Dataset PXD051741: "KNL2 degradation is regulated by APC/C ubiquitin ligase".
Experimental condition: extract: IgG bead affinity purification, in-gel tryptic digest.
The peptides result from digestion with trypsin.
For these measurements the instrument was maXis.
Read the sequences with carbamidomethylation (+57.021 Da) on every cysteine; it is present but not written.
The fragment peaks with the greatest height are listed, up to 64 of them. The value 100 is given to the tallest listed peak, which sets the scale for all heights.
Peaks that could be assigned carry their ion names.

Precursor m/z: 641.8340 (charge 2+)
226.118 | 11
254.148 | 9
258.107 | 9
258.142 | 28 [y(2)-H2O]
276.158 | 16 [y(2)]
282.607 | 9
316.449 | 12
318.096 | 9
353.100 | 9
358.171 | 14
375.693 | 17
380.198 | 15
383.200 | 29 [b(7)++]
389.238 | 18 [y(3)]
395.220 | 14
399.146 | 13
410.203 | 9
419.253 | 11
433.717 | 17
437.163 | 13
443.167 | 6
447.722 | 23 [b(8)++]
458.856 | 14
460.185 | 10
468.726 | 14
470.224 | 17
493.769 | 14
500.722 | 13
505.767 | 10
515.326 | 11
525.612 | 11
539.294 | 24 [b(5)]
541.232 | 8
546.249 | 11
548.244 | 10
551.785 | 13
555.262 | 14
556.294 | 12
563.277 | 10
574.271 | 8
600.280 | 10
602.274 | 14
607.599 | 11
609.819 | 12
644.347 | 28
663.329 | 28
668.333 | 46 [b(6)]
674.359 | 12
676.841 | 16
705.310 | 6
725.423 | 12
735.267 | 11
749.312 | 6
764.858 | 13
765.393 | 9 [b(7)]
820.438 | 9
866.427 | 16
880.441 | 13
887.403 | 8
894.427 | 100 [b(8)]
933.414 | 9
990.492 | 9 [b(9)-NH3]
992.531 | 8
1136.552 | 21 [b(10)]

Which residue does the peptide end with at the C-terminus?
That is lysine (K).

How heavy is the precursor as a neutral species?
Mass (neutral) 1281.653 Da, computed as (m/z − 1.00728) × 2.

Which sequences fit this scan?
PVRGEEPEIEK (prob. 95%); TRVFSSSELEK (prob. 5%)

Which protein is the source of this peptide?
Uncharacterized protein At2g15860 (Q9XIL7), residues 19 to 29; number of other genes with the same peptide: 2.

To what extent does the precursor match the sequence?
Theoretical m/z 641.8355; mass error -2.4 ppm.

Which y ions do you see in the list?
y2 and y3.